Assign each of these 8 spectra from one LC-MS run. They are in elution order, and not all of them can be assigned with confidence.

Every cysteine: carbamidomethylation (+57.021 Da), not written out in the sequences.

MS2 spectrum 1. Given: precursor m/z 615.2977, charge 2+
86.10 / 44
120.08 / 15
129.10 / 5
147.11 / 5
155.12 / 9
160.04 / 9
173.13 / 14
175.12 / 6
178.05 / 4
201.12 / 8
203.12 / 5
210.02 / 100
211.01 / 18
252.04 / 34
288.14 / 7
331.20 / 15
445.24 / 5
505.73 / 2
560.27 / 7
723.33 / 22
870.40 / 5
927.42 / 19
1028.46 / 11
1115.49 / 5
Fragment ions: [(147.11, "y1+"), (331.20, "y3+"), (445.24, "y4+"), (560.27, "y5+"), (723.33, "y6+"), (870.40, "y7+"), (927.42, "y8+"), (1028.46, "y9+"), (1115.49, "y10+"), (201.12, "b2+"), (129.10, "y1-H2O+"), (505.73, "y9-H2O++"), (173.13, "a2+"), (86.10, "L/I immonium"), (120.08, "F immonium")]
Ranking:
1. LSTGFYDNPSK picked at isotope +1 (98%)

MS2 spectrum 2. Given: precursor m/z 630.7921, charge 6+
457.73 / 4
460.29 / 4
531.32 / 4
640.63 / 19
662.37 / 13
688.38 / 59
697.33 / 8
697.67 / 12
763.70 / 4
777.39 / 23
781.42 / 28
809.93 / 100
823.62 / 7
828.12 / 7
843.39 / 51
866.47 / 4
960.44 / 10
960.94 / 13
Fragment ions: [(460.29, "y4+"), (531.32, "y5+"), (662.37, "y6+"), (777.39, "y7+"), (457.73, "y8++"), (843.39, "y15++"), (960.44, "y17++"), (640.63, "y17+++"), (697.33, "y19+++"), (697.67, "y19+++ isotope"), (960.94, "y17++ isotope")]
Ranking:
1. TAADLGMTNSHFMNPTGLPHPEHYSSAHDMATLAR picked at isotope +1 (55%)

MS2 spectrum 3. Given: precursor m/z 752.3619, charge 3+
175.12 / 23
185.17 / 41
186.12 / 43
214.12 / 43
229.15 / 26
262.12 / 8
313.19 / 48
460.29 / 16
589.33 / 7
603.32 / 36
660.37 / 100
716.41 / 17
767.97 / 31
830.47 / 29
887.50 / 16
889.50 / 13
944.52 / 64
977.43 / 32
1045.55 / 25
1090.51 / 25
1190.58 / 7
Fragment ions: [(175.12, "y1+"), (460.29, "y4+"), (589.33, "y5+"), (660.37, "y6+"), (830.47, "y8+"), (887.50, "y9+"), (944.52, "y10+"), (1045.55, "y11+"), (262.12, "b2+"), (186.12, "y3-H2O++")]
Ranking:
1. FNAQVTTAESCTGGGIAEAITR picked at isotope +1 (85%)

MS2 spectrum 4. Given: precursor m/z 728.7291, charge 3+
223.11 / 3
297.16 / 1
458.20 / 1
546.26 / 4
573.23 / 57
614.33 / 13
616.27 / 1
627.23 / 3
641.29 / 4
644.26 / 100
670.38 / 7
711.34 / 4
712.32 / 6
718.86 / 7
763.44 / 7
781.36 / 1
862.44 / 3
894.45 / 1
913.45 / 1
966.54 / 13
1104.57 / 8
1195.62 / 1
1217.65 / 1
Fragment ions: [(670.38, "y6+"), (966.54, "y9+"), (862.44, "b8+"), (1104.57, "b10+"), (1217.65, "b11+")]
Ranking:
1. RLGTYAEAIELPAQPIVEGR picked at isotope +1 (60%)

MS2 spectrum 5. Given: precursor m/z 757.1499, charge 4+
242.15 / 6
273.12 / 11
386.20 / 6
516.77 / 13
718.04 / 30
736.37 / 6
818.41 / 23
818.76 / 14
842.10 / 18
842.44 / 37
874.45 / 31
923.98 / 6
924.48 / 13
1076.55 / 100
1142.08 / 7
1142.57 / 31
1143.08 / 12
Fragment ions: [(516.77, "y9++"), (736.37, "y13++"), (874.45, "y15++"), (923.98, "y16++"), (1076.55, "y19++"), (718.04, "y19+++"), (1142.08, "y20++"), (818.41, "y22+++"), (842.10, "y23+++"), (386.20, "b4+"), (242.15, "int QL"), (273.12, "int SGQ"), (842.44, "y23+++ isotope"), (924.48, "y16++ isotope")]
Ranking:
1. LSGQLAAVMPAHVIYPQVDNQPAGFSRR picked at isotope +3 (90%)

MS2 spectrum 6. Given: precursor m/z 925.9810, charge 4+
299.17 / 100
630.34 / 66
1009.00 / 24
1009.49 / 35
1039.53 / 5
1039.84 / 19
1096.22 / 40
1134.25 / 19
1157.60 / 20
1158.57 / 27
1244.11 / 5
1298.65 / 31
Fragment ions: [(630.34, "y6+"), (1298.65, "y12+"), (1009.00, "y19++"), (1244.11, "y23++"), (1039.53, "y29+++"), (1096.22, "y31+++"), (1157.60, "y33+++"), (299.17, "b3+"), (1009.49, "y19++ isotope")]
Ranking:
1. VQAIGLNSDVTLNDLKPYDSAGKPQTNIDPSDLAK picked at isotope +3 (55%)

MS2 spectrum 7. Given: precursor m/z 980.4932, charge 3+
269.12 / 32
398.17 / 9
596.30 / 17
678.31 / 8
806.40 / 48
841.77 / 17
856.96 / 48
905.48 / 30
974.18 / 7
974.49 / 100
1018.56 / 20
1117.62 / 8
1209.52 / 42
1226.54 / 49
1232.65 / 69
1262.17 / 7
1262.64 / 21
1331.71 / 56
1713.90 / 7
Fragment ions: [(678.31, "y6+"), (806.40, "y7+"), (905.48, "y8+"), (1018.56, "y9+"), (1117.62, "y10+"), (1232.65, "y11+"), (1331.71, "y12+"), (856.96, "y16++"), (1262.17, "y24++"), (1226.54, "b12+"), (269.12, "b3-H2O+"), (398.17, "b4-H2O+"), (1209.52, "b12-NH3+"), (974.49, "precursor-NH3+++"), (596.30, "int PGNIVD")]
Ranking:
1. QASEPGHISTSMPGNIVDVLVKEGDMVK picked at isotope +1 (80%)
2. QATDPGHVSTTMPGNIVDVLVKEGDMVK picked at isotope +1 (10%)

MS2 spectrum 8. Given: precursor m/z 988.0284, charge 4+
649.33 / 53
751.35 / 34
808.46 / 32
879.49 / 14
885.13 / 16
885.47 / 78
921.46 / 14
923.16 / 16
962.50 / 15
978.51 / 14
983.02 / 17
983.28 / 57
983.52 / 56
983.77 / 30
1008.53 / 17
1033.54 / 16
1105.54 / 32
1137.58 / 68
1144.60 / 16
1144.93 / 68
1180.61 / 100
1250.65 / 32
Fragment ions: [(649.33, "y5+"), (962.50, "y8+"), (1033.54, "y9+"), (1180.61, "y10+"), (921.46, "y16++"), (1144.60, "y31+++"), (885.13, "b25+++"), (983.02, "precursor-NH3++++"), (885.47, "b25+++ isotope"), (1144.93, "y31+++ isotope")]
Ranking:
1. TSTPKPLVLIILDGFGHSDIPEHNAIFAANKPVYDR picked at isotope +3 (60%)

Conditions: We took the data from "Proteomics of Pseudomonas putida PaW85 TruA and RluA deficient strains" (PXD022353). Organism of origin: Pseudomonas putida KT2440. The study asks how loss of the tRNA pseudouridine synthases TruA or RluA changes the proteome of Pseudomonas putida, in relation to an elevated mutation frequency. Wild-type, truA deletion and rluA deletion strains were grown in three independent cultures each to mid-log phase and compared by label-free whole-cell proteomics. The sample: strain: PaW85 (KT2440 isogenic); material: whole cells; genotype: wild type; medium: M9 glucose + casamino acids; time: mid-log phase. Enzyme used for proteolysis: trypsin. The mass spectrometer was LTQ Orbitrap XL.